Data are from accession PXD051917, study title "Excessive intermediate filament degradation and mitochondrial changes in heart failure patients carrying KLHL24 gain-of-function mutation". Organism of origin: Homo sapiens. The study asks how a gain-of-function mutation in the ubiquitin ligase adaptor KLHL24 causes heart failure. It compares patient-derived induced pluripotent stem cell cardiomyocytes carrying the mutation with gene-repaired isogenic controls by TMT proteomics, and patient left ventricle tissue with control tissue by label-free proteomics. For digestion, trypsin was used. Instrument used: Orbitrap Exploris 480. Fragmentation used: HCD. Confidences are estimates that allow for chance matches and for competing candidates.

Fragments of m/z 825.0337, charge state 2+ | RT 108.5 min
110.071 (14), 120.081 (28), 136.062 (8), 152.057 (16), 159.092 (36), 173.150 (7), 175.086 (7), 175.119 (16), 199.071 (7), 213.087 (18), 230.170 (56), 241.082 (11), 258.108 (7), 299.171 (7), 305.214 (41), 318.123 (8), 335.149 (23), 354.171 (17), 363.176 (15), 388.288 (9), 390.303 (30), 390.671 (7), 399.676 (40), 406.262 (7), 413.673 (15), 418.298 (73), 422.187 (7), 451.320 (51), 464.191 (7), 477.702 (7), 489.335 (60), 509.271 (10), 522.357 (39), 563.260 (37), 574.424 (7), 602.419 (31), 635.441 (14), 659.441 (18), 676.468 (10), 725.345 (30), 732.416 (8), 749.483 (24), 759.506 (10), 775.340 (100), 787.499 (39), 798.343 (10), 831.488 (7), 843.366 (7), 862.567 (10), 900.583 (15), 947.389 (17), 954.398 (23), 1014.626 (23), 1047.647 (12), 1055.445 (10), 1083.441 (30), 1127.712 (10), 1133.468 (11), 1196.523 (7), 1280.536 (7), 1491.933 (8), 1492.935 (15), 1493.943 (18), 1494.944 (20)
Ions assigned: 451.32 is y1+ | 522.36 is y2+ | 635.44 is y3+ | 749.48 is y4+ | 862.57 is y5+ | 1047.65 is y7+ | 418.30 is b1+ | 489.34 is b2+ | 602.42 is b3+ | 659.44 is b4+ | 787.50 is b5+ | 900.58 is b6+ | 1014.63 is b7+ | 1127.71 is b8+ | 390.30 is a1+ | 574.42 is a3+ | 759.51 is a5+ | 299.17 is int LGQ | 305.21 is intact tag
Assignment: (tmtpro)-LALGQINIAK(tmtpro) (prob. 99%)
Elemental formula: C63[13C]14H135N15[15N]4O19 | Precursor mass error: -0.3 ppm | Bonds covered: 9 of 9 | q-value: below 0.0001 | Protein: GTP-binding protein 4 (GTPBP4, Q9BZE4) | Species: Homo sapiens